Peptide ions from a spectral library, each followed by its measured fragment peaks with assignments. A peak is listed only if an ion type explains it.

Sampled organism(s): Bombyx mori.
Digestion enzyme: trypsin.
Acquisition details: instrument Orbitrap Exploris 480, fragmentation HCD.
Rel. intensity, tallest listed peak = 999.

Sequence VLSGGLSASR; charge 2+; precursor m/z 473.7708
112.086 ... 37 <imm R-NH3>, 158.093 ... 54 <y1-NH3+>, 173.129 ... 100 <internal LS-CO>, 175.120 ... 241 <y1+>, 185.165 ... 560 <a2+>, 201.124 ... 121 <internal LS>, 202.084 ... 27 <internal SGG>, 213.160 ... 158 <b2+>,
228.133 ... 36 <internal GGL>, 240.133 ... 30 <internal LSG-H2O>, 245.125 ... 26 <y2-NH3+>, 258.145 ... 27 <internal LSG>, 333.190 ... 27 <y3+>, 420.222 ... 112 <y4+>, 533.307 ... 33 <y5+>, 590.329 ... 74 <y6+>,
647.350 ... 197 <y7+>, 716.373 ... 47 <y8-H2O+>, 734.381 ... 999 <y8+>, 847.467 ... 124 <y9+>
Chance of being right: 99%

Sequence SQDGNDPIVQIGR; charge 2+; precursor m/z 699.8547
175.119 ... 97 <y1+>, 216.098 ... 241 <b2+>, 232.141 ... 156 <y2+>, 287.099 ... 36 <internal DGN>, 314.099 ... 44 <b3-NH3+>, 331.123 ... 60 <b3+>, 345.225 ... 120 <y3+>, 402.124 ... 58 <internal DGND>,
473.285 ... 225 <y4+>, 685.437 ... 50 <y6+>, 765.468 ... 34 <y7-NH3+>, 782.490 ... 999 <y7+>, 897.514 ... 139 <y8+>, 1011.568 ... 45 <y9+>, 1068.583 ... 163 <y10+>, 1166.586 ... 30 <y11-NH3+>,
1183.608 ... 270 <y11+>
Chance of being right: 99%

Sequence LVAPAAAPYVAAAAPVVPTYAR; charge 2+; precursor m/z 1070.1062
169.098 ... 116 <internal AP>, 175.119 ... 28 <y1+>, 185.165 ... 56 <a2+>, 213.161 ... 77 <b2+>, 233.129 ... 29 <internal PY-CO>, 240.135 ... 316 <internal APA>, 261.124 ... 55 <internal PY>, 284.199 ... 55 <b3+>,
311.172 ... 347 <internal APAA>, 339.204 ... 22 <internal VAPA>, 360.193 ... 78 <internal PYV>, 381.253 ... 26 <b4+>, 431.229 ... 60 <internal APYV>, 452.289 ... 59 <b5+>, 502.266 ... 74 <internal PYVAA>, 523.325 ... 164 <b6+>,
566.369 ... 49 <a7+>, 571.291 ... 30 <internal PAAAPY>, 573.304 ... 82 <internal PYVAAA>, 590.296 ... 25 <y5-NH3+>, 594.362 ... 113 <b7+>, 607.321 ... 223 <y5+>, 706.393 ... 34 <y6+>, 902.512 ... 392 <y8+>,
973.550 ... 198 <y9+>, 1044.587 ... 171 <y10+>, 1115.623 ... 194 <y11+>, 1186.660 ... 310 <y12+>, 1285.734 ... 95 <y13+>, 1448.799 ... 48 <y14+>, 1545.846 ... 999 <y15+>, 1616.885 ... 175 <y16+>,
1687.926 ... 58 <y17+>, 1856.022 ... 44 <y19+>
Chance of being right: 99%

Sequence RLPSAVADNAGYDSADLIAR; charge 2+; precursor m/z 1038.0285
157.109 ... 140 <y1-H2O+>, 158.092 ... 54 <y1-NH3+>, 175.119 ... 477 <y1+>, 229.130 ... 91 <y2-NH3+>, 242.199 ... 70 <a2+>, 246.156 ... 71 <y2+>, 253.166 ... 73 <b2-NH3+>, 270.193 ... 176 <b2+>,
342.216 ... 43 <y3-NH3+>, 359.241 ... 53 <y3+>, 472.325 ... 997 <y4+>, 587.355 ... 36 <y5+>, 624.383 ... 80 <b6+>, 695.418 ... 67 <b7+>, 745.422 ... 817 <y7+>, 793.417 ... 82 <b8-NH3+>,
802.375 ... 91 <b16++>, 802.875 ... 112 <y16-NH3++>, 810.448 ... 999 <b8+>, 860.452 ... 43 <y8+>, 903.437 ... 41 <y18++>, 924.500 ... 70 <b9+>, 995.536 ... 78 <b10+>, 1029.524 ... 927 <parent-NH3++>,
1052.542 ... 62 <b11+>, 1080.547 ... 60 <y10+>, 1151.573 ... 63 <y11+>, 1215.618 ... 53 <b12+>, 1248.592 ... 53 <y12-NH3+>, 1265.616 ... 684 <y12+>, 1313.606 ... 59 <b13-NH3+>, 1330.642 ... 601 <b13+>,
1380.648 ... 57 <y13+>, 1451.681 ... 75 <y14+>, 1550.759 ... 37 <y15+>, 1603.743 ... 583 <b16+>, 1716.824 ... 62 <b17+>, 1805.883 ... 143 <y18+>, 1829.909 ... 34 <b18+>, 1872.955 ... 37 <a19+>,
1900.972 ... 117 <b19+>, 1901.946 ... 117 <y19-NH3+>, 1918.969 ... 82 <y19+>
Chance of being right: 99%